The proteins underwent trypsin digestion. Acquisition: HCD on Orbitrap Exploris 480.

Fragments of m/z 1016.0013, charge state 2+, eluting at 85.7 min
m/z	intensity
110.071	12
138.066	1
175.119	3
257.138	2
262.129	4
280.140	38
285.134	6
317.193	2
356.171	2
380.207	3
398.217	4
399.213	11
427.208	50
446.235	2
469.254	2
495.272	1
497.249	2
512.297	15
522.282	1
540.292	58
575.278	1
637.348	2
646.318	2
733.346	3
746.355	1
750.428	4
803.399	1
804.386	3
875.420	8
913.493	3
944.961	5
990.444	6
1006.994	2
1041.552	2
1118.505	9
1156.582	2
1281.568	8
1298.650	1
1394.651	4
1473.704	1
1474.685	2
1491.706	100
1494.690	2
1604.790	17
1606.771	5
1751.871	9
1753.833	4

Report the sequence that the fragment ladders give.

Charge 2+ and m/z 1016.0013 put the neutral mass of the precursor at 2029.988 Da.

The y series goes from the C-terminus, and its starting value is water plus a proton (19.018):
y1 175.119: +156.101 = R
y3 317.193: +142.074 = maybe A + A
y4 446.235: +129.042 = E
y5 575.278: +129.043 = E
y6 646.318: +71.040 = A
y7 733.346: +87.028 = S
y8 804.386: +71.040 = A
y9 875.420: +71.034 = A
y10 990.444: +115.024 = D
y11 1118.505: +128.061 = Q
y12 1281.568: +163.063 = Y
y13 1394.651: +113.083 = L/I
y14 1491.706: +97.055 = P
y15 1604.790: +113.084 = L/I
y16 1751.871: +147.081 = F
The whole peptide (MH+) lies 279.12 above the last y ion, matching a gap of unknown composition

b-ion series, N-terminus onward, starting at 1.007 (a proton):
b? 280.140: +279.133 = a gap of unknown composition
b? 427.208: +147.068 = F
b? 540.292: +113.084 = L/I
b? 637.348: +97.056 = P
b? 750.428: +113.080 = L/I
b? 913.493: +163.065 = Y
b? 1041.552: +128.059 = Q
b? 1156.582: +115.030 = D
b? 1298.650: +142.068 = maybe A + A

What the steps support is [279.133 Da]FLPLYQDAASAEE[142.074 Da]R; they leave the rest open. I and L are not distinguished.

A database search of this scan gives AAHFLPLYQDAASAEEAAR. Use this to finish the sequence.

279.133: AAH, 279.133 by calculation
142.074: AA, 142.074 by calculation
Whole peptide: calculated 2029.986 Da, measured 2029.988.

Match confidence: almost certain, 99%
Fragment matches: 110.071 is imm. H | 175.119 is y1+ | 257.138 is HF-CO internal | 262.129 is b3-H2O+ | 280.140 is b3+ | 285.134 is HF internal | 317.193 is y3+ | 356.171 is AHF internal | 398.217 is HFL internal | 399.213 is a4+ | 427.208 is b4+ | 446.235 is y4+ | 469.254 is AHFL internal | 495.272 is HFLP internal | 512.297 is a5+ | 522.282 is b5-H2O+ | 540.292 is b5+ | 575.278 is y5+ | 637.348 is b6+ | 646.318 is y6+ | 733.346 is y7+ | 746.355 is y14++ | 750.428 is b7+ | 804.386 is y8+ | 875.420 is y9+ | 913.493 is b8+ | 944.961 is y17++ | 990.444 is y10+ | 1006.994 is precursor-H2O++ | 1041.552 is b9+ | 1118.505 is y11+ | 1156.582 is b10+ | 1281.568 is y12+ | 1298.650 is b12+ | 1394.651 is y13+ | 1473.704 is y14-H2O+ | 1474.685 is y14-NH3+ | 1491.706 is y14+ | 1604.790 is y15+ | 1751.871 is y16+